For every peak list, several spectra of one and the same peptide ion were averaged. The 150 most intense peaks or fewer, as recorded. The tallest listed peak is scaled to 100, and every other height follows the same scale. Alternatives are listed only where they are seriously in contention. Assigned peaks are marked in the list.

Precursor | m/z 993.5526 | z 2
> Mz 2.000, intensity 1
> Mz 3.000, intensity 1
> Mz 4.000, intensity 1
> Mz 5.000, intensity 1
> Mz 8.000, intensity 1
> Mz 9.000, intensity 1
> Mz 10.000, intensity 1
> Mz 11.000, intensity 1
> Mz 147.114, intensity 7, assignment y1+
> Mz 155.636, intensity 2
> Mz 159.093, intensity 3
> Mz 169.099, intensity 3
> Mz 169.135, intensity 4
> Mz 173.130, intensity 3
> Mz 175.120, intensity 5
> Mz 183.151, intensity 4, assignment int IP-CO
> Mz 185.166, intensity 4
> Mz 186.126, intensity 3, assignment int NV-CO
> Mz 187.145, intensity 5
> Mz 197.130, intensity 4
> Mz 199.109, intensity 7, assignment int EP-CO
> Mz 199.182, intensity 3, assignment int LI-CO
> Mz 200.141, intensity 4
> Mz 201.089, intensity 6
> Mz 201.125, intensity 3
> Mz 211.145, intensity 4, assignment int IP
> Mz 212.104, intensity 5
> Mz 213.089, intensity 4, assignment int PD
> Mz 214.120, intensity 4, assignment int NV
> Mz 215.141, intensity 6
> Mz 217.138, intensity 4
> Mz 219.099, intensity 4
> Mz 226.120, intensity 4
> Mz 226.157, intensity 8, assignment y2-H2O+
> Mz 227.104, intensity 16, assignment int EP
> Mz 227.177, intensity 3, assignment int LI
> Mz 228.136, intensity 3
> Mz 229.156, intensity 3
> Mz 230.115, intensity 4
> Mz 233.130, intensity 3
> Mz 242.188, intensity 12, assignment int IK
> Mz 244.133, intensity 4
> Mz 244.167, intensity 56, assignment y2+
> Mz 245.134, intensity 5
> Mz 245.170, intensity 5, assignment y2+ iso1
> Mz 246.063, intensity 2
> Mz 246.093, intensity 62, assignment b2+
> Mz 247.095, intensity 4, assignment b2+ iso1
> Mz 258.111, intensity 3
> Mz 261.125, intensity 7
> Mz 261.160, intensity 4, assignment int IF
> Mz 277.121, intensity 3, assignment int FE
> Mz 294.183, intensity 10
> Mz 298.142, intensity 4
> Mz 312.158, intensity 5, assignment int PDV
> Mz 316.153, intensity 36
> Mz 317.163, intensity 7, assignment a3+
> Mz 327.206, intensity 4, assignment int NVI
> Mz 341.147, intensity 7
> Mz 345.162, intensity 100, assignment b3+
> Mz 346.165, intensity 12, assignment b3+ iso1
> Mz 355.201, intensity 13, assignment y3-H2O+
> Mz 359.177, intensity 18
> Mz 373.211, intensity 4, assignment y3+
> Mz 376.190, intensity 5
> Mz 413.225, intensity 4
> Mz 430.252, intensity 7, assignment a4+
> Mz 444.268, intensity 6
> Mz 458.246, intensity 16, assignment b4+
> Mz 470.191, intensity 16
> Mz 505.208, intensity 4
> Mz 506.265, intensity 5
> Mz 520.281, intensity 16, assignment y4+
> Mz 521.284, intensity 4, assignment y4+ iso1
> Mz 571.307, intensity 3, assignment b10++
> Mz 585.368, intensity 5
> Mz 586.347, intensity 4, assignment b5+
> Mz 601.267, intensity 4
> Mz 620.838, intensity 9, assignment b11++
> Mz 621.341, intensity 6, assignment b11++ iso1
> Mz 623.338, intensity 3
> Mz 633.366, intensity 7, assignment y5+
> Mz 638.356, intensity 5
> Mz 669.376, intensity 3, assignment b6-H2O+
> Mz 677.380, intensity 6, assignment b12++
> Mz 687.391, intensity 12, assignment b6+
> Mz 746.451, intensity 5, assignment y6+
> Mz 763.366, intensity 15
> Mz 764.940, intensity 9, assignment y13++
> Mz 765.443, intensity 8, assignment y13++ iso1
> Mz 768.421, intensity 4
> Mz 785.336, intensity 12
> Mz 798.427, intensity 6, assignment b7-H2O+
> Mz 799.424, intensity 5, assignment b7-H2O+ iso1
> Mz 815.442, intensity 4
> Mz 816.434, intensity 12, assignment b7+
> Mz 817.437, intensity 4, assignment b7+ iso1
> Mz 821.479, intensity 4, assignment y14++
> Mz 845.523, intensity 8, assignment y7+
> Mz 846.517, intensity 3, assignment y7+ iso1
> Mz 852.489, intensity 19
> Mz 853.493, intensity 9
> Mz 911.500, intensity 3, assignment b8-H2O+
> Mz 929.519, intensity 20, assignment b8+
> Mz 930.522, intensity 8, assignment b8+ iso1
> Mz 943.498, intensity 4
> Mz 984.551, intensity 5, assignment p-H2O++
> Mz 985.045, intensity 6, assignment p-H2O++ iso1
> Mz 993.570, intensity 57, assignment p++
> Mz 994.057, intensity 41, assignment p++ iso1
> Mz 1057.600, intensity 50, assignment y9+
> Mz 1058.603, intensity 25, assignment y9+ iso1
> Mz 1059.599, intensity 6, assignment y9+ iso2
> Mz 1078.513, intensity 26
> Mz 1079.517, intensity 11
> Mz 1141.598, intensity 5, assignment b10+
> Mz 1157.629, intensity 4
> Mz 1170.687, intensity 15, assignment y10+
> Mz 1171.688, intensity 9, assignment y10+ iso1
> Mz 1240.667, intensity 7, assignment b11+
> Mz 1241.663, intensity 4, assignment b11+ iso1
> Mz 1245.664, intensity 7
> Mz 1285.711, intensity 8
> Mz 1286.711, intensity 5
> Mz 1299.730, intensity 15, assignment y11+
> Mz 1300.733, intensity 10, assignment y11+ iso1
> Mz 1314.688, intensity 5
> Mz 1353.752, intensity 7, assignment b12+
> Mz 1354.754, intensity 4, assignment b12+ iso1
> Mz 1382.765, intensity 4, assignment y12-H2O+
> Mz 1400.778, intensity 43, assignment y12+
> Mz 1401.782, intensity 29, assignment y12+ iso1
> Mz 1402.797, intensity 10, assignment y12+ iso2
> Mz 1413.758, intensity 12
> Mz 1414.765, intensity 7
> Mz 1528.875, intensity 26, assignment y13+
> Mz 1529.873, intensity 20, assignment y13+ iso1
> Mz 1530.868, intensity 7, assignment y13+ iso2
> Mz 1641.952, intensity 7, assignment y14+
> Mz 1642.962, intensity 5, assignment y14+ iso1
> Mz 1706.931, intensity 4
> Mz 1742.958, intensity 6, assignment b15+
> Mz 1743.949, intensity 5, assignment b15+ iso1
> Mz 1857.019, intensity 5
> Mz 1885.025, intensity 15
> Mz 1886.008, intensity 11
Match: MNVIKTEIPDVLIFEPK - 0.99
Modifications: none
Explained intensity: 70%
Residues the ladder does not order: M1-N2, P9-D10

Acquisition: Organism: Escherichia coli. Fragmentation type: HCD.